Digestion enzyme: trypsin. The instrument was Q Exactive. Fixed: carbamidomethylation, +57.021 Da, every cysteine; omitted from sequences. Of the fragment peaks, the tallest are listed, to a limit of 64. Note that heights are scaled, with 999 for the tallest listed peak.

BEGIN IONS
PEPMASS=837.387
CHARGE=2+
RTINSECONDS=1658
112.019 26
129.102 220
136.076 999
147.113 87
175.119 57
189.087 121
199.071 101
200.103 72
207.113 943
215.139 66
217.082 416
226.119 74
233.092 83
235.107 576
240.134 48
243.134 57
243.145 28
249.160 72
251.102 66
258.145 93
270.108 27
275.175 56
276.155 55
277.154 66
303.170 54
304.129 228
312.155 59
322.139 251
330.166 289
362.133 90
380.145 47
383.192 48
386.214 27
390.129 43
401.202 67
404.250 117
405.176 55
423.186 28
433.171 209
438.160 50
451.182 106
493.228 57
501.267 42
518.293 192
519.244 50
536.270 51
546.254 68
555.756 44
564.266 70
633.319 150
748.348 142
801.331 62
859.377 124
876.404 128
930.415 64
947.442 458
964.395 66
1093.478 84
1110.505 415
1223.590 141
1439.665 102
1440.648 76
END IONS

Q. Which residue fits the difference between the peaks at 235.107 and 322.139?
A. Subtraction gives 87.032, which matches the residue mass of serine (S) (87.032).

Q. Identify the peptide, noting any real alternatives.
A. AYSELYAQDDNKEK, 0.99

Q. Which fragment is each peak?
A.
* 129.102 = y1-H2O
* 136.076 = imm Y
* 147.113 = y1
* 189.087 = internal SE-CO
* 199.071 = internal SE-H2O
* 200.103 = internal AQ
* 207.113 = a2
* 215.139 = internal EL-CO
* 217.082 = internal SE
* 233.092 = internal YS-H2O
* 235.107 = b2
* 243.134 = internal EL
* 243.145 = internal NK
* 249.160 = internal LY-CO
* 251.102 = internal YS
* 258.145 = y2-H2O
* 276.155 = y2
* 277.154 = internal LY
* 304.129 = b3-H2O
* 312.155 = internal SEL-H2O
* 322.139 = b3
* 330.166 = internal SEL
* 362.133 = internal YSE-H2O
* 380.145 = internal YSE
* 404.250 = y3
* 423.186 = a4
* 433.171 = b4-H2O
* 451.182 = b4
* 493.228 = internal YSEL
* 501.267 = y4-NH3
* 518.293 = y4
* 536.270 = a5
* 546.254 = b5-H2O
* 555.756 = y9(2+)
* 564.266 = b5
* 633.319 = y5
* 748.348 = y6
* 859.377 = y7-NH3
* 876.404 = y7
* 930.415 = y8-NH3
* 947.442 = y8
* 1093.478 = y9-NH3
* 1110.505 = y9
* 1223.590 = y10
* 1439.665 = y12

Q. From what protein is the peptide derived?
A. Catalase-peroxidase (katG, Q31MN3), residues 686 to 699.

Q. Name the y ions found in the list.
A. y1, y2, y3, y4, y5, y6, y7, y8, y9, y10 and y12.